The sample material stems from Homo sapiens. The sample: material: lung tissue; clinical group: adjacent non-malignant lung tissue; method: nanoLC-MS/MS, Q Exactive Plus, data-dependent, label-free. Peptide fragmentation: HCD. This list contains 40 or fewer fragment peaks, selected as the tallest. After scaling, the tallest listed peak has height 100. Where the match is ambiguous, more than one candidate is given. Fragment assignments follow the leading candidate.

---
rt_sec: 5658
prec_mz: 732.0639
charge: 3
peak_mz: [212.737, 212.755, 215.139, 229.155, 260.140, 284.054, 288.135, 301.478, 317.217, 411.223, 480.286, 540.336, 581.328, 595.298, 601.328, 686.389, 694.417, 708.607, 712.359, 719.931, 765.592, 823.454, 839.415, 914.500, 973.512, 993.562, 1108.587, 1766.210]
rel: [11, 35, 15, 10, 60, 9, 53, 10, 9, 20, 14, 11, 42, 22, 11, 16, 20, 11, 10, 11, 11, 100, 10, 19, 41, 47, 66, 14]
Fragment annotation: 317.217 (y3 +GIK), 480.286 (y4 +Y), 581.328 (y5 +T), 694.417 (y6 +L), 823.454 (y7 +E), 993.562 (y9 +GI), 1108.587 (y10 +D), 288.135 (b2 +TW), 973.512 (b8), 260.140 (a2), 215.139 (int LT), 411.223 (int PLAE)
Best candidate: TWFKPLAEIDGIELTYGIK
Match confidence: very strong
Modified residues: none
Molecular formula: C105H160N22O29
Matched intensity: 69%
Cleavages seen: 9 of 18
Neutral mass: 2193.170 Da